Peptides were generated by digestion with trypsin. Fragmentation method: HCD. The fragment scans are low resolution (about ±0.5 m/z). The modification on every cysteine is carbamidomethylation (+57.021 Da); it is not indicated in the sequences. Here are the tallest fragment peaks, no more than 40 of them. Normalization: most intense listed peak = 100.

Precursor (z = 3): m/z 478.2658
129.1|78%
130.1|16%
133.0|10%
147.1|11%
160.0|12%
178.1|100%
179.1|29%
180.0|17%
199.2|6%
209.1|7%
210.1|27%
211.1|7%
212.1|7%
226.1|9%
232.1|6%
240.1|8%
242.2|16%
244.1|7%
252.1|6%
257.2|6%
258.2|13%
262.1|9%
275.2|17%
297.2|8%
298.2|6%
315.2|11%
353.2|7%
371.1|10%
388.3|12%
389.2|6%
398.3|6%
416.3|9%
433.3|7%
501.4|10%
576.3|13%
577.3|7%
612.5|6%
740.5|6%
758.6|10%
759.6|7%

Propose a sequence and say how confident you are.
DKATCVEQILKK [99%]

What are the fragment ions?
129.1: y1-18, 275.2: y2, 258.2: y2-17, 576.3: b5, 388.3: y3, 147.1: y1, 315.2: b3, 501.4: y4, 758.6: y6, 416.3: b4, 226.1: b2-18, 297.2: b3-18, 244.1: b2, 398.3: b4-18, 257.2: y2-18, 740.5: y6-18, 612.5: y5-17